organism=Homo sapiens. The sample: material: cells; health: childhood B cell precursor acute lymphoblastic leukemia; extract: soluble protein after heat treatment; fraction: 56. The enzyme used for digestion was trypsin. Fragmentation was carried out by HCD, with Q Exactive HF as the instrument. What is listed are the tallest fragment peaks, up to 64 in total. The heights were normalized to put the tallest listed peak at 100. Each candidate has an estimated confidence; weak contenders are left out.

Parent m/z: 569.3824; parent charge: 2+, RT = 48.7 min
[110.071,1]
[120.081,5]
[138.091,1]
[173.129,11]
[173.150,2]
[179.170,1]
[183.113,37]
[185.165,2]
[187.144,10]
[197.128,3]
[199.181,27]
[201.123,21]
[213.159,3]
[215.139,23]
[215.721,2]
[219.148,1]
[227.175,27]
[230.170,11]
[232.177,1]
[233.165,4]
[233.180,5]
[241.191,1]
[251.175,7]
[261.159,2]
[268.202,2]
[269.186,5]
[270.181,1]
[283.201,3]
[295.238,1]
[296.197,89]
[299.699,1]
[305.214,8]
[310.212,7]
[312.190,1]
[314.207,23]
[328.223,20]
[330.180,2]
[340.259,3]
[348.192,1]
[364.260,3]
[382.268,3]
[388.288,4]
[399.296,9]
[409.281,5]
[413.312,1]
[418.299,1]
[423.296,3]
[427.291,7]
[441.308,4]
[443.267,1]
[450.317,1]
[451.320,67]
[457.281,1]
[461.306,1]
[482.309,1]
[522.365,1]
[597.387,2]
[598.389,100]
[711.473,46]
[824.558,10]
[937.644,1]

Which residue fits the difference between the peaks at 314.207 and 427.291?
Peak-to-peak difference 113.084; matches leucine or isoleucine (L/I), residue mass 113.084.

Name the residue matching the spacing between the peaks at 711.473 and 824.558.
gap=113.085; residue=leucine or isoleucine (L/I); residue mass=113.084

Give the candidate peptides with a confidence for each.
VTLLLFK[TMTpro]
Confidence in the match: fairly high
Runners-up: VTLIIFK[TMTpro] (very low)
The I/L forms fit the peaks equally well.

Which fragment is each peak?
imm(F) = 120.081, a2 = 173.129, b2-H2O = 183.113, internal TL-CO = 187.144, internal TL-H2O = 197.128, internal LL-CO = 199.181, b2 = 201.123, internal TL = 215.139, internal LL = 227.175, internal LF-CO = 233.165, internal LF = 261.159, b3-H2O = 296.197, tag ion = 305.214, internal TLL-H2O = 310.212, b3 = 314.207, internal TLL = 328.223, internal LLL = 340.259, a4 = 399.296, b4-H2O = 409.281, b4 = 427.291, internal TLLL = 441.308, y1 = 451.320, b5-H2O = 522.365, y2 = 598.389, y3 = 711.473, y4 = 824.558, y5 = 937.644

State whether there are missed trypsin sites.
There are none.

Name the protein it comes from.
EKC/KEOPS complex subunit TPRKB (TPRKB, Q9Y3C4), residues 15 to 21; the same sequence is also encoded elsewhere (other genes: 1).

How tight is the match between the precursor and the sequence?
+0.8 ppm, based on a calculated m/z of 569.3820.